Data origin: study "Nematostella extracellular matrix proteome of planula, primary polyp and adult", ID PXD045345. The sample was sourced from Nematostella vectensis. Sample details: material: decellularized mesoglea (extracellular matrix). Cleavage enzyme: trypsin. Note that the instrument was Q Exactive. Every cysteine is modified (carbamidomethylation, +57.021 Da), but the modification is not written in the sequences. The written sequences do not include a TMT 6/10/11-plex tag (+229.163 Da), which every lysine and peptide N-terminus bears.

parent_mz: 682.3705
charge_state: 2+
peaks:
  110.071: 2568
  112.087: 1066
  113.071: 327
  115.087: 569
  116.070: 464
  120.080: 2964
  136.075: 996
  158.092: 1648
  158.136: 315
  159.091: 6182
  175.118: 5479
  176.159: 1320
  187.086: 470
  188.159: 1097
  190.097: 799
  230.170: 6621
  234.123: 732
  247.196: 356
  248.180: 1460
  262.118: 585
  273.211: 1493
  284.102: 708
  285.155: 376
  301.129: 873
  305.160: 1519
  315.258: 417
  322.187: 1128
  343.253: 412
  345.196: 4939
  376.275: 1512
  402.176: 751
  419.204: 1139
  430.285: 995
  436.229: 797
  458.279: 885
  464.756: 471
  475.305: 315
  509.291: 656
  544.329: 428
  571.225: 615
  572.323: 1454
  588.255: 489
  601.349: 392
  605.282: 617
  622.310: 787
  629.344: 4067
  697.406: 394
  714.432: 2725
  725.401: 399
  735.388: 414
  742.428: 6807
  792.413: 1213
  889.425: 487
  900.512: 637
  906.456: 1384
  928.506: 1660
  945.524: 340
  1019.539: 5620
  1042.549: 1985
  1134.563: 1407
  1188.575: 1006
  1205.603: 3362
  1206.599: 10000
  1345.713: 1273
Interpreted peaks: y1 (175.118), y2 (322.187), y3 (436.229), y4 (622.310), y5 (735.388), y6 (792.413), y7 (906.456), y8 (1019.539), b1 (345.196), b2 (458.279), b3 (572.323), b4 (629.344), b5 (742.428), b6 (928.506), b7 (1042.549), y1-NH3 (158.092), y2-NH3 (305.160), y3-NH3 (419.204), y4-NH3 (605.282), y7-NH3 (889.425), b5-NH3 (725.401), a2 (430.285), a3 (544.329), a4 (601.349), a5 (714.432), a6 (900.512), NF-CO internal (234.123), NF internal (262.118), LNG internal (285.155), WN internal (301.129), R-NH3 immonium (112.087), F immonium (120.080), W immonium (159.091), whole tag (230.170)
Possible peptides:
1) DLNGLWNFR | confident
Modified residues: only the fixed ones; Elemental formula: C60[13C]4H95N16[15N]O16; Theoretical neutral mass: 1362.7247 Da; Cleavages seen: 8 of 8; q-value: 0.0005; From protein: EGF-like domain-containing protein (NEMVEDRAFT_v1g163145, A7RVA9); Position in protein: 42-50; Measured neutral mass: 1362.726 Da; Order not shown by the fragments: none